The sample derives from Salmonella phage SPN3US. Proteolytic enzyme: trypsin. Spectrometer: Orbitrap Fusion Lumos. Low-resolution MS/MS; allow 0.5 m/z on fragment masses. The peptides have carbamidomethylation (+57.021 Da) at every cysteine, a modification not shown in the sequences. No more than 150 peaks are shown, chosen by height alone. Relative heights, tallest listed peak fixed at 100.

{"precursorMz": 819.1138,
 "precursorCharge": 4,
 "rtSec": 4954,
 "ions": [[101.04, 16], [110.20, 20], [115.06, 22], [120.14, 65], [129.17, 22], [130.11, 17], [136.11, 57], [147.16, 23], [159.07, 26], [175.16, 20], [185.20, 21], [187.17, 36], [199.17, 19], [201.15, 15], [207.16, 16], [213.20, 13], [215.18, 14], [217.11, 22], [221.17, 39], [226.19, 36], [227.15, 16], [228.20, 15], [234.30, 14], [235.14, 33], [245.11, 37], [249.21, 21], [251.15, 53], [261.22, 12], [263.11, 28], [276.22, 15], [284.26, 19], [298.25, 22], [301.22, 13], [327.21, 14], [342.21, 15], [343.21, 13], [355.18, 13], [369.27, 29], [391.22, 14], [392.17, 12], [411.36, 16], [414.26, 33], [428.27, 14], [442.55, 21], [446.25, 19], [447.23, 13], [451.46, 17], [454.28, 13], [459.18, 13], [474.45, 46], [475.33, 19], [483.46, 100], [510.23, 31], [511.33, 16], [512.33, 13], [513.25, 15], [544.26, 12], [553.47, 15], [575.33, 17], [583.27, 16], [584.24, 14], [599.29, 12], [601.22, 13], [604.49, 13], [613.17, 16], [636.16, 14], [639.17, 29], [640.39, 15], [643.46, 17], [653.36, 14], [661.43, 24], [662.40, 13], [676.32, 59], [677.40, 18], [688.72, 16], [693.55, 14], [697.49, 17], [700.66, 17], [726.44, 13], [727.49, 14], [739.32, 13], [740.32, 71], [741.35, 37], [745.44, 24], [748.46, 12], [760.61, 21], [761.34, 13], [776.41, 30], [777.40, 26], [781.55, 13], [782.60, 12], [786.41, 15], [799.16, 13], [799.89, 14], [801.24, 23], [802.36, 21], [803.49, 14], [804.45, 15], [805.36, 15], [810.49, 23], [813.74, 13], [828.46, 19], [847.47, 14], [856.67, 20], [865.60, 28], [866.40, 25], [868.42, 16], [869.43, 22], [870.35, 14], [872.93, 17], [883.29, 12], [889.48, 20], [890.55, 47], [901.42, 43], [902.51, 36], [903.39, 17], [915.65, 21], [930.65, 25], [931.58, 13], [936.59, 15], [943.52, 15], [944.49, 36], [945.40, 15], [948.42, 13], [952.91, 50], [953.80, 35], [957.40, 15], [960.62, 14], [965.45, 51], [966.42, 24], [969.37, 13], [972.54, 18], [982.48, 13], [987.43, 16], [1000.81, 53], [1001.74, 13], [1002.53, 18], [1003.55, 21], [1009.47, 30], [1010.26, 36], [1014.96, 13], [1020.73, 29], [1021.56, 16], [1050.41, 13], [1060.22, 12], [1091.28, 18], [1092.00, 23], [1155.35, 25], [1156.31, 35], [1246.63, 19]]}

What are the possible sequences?
FDFPERDDANWLCHTLYQPQTESM(ox)TR
ID confidence: 99%

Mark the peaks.
483.46: y8 2+, 740.32: y6, 120.14: F immonium, 136.11: Y immonium, 965.45: y8, 952.91: b15 2+, 741.35: y6 isotope, 245.11: b2-H2O, 235.14: a2, 510.23: y4, 1009.47: b16 2+, 639.17: y5, 263.11: b2, 159.07: W immonium, 966.42: y8 isotope, 175.16: y1, 110.20: H immonium, 1091.28: y17 2+ or b17 2+, 697.49: b11 2+, 868.42: y7, 276.22: y2, 804.45: y13 2+, 636.16: b5

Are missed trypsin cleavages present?
1 altogether: after R6.

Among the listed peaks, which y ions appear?
y1, y2, y4, y5, y6, y7, y8 and y13.

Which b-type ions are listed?
b2, b5, b11, b15 and b16.